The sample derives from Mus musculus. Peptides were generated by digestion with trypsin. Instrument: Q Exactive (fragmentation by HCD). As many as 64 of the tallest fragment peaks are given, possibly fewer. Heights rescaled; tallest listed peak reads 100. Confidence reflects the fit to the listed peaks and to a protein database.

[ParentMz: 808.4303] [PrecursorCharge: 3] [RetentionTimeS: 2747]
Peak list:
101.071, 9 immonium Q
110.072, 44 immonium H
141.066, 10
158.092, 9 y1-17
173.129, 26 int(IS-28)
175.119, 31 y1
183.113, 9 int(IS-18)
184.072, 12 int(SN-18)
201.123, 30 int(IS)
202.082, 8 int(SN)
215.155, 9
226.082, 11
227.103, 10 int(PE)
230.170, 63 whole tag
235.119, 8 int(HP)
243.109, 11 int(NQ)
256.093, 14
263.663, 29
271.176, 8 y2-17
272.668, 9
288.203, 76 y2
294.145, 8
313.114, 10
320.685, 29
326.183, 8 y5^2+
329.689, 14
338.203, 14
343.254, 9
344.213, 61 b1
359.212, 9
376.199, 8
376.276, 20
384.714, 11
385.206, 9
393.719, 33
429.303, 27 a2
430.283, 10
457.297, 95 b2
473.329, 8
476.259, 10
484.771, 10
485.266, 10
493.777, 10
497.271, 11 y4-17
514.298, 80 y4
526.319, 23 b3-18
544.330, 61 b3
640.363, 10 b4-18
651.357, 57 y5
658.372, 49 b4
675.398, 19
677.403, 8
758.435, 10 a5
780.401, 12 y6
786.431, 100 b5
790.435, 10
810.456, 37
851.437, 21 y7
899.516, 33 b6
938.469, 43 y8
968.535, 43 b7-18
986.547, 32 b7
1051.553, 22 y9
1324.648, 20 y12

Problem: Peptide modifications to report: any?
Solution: Yes, list a TMT 6/10/11-plex tag on the N-terminus.

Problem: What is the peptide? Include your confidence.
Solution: (+229.16)-NISNQLSIGTDISAEHPELR
Certainty: very high

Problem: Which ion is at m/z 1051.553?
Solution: The peak at m/z 1051.553 is y9: the last 9 residues (ISAEHPELR), charge 1+.

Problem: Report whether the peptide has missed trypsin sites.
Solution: Missed sites: 0.

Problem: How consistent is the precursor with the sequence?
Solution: m/z (calc) = 808.4291; error = +1.5 ppm.